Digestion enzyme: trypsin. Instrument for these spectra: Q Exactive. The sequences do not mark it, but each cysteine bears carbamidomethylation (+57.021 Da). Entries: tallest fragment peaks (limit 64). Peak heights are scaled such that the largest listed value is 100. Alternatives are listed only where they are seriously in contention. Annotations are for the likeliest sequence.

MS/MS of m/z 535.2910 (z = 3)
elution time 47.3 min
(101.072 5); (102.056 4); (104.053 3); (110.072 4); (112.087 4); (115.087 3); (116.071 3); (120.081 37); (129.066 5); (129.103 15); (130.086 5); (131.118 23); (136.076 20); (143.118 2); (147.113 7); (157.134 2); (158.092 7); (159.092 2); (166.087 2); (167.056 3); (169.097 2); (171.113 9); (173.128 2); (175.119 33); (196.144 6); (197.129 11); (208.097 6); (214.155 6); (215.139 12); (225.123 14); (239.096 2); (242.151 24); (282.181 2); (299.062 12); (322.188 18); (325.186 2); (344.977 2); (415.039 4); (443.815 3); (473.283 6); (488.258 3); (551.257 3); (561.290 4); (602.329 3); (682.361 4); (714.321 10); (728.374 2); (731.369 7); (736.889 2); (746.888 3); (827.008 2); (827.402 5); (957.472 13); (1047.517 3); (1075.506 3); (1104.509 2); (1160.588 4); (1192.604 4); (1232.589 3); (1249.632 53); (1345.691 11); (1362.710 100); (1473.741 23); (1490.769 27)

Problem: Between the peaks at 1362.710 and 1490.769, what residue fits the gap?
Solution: That is a gap of 128.059, so it matches glutamine (Q) (residue mass 128.059).

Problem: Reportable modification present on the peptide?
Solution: No modification to report.

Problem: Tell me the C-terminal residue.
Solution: Arginine (R).

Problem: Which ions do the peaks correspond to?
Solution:
175.119  y1
473.283  y4
602.329  y5
731.369  y6
561.290  y9++
1192.604  y10
1249.632  y11
1362.710  y12
1490.769  y13
242.151  b2
158.092  y1-NH3
957.472  y8-NH3
1345.691  y12-NH3
1473.741  y13-NH3
736.889  y13-H2O++
225.123  b2-NH3
214.155  a2
129.066  internal GA
143.118  internal LG-CO
171.113  internal LG
101.072  imm. Q
102.056  imm. E
112.087  imm. R-NH3
120.081  imm. F

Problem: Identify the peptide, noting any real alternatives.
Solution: IQLGAFSREENALR
Certainty: 99%

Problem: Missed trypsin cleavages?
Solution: No cut occurred after R8, so the count is 1.